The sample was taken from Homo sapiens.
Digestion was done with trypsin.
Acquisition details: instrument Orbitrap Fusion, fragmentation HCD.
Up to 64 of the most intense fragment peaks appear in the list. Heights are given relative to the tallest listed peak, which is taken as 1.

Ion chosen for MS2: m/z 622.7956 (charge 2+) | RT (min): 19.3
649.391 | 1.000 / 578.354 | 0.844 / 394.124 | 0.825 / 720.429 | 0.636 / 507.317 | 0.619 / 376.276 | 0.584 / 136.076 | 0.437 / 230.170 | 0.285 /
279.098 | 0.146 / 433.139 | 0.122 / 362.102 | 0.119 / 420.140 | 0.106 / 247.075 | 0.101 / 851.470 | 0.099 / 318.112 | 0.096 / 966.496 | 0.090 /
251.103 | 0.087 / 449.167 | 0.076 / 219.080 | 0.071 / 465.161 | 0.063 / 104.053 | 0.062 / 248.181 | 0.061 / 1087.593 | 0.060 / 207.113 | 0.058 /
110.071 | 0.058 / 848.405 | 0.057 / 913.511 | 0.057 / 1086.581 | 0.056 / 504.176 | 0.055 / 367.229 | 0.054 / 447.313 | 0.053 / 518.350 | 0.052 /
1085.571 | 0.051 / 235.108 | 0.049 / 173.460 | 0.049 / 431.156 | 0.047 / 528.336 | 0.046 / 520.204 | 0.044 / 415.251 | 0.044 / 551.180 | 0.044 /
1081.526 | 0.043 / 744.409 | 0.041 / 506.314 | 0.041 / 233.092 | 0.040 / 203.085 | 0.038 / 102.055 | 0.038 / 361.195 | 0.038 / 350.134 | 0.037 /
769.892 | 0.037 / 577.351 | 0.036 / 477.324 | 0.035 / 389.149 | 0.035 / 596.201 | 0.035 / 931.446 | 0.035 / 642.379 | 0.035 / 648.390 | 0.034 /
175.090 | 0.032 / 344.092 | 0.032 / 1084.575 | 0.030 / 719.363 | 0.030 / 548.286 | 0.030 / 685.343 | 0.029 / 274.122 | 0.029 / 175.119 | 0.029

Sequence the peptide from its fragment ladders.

Precursor m/z 622.7956, charge 2+, neutral mass 1243.577 Da.

y ladder as read from the C-terminus, with water plus a proton (19.018) as the base:
y1 376.276: +357.258 = K(+229.16)
y2 507.317: +131.041 = M
y3 578.354: +71.037 = A
y4 649.391: +71.037 = A
y5 720.429: +71.038 = A
y6 851.470: +131.041 = M
y7 966.496: +115.026 = D
y8 1081.526: +115.030 = D
What remains between the final y ion and the whole peptide (MH+)? 163.06 = Y

b series, N-terminal end first, starting from the mass of a proton (1.007):
b2 279.098: +278.091 = maybe D + Y, or F + M, or M + M(+15.99); order not shown
b3 394.124: +115.026 = D
b5 596.201: +202.077 = maybe A + M, or D + S, or T + T; order not shown

Peptide: YDDMAAAMK(+229.16) | calculated mass: 1243.578 Da.

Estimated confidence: very high, 99%
Marked peaks: 376.276 y1 | 507.317 y2 | 578.354 y3 | 649.391 y4 | 720.429 y5 | 851.470 y6 | 966.496 y7 | 1081.526 y8 | 279.098 b2 | 394.124 b3 | 596.201 b5 | 251.103 a2 | 175.090 internal-MA-CO | 203.085 internal-MA | 219.080 internal-DM-CO | 247.075 internal-DM | 274.122 internal-MAA | 318.112 internal-DMA | 362.102 internal-DDM | 389.149 internal-DMAA | 433.139 internal-DDMA | 104.053 imm(M) | 136.076 imm(Y) | 230.170 intact tag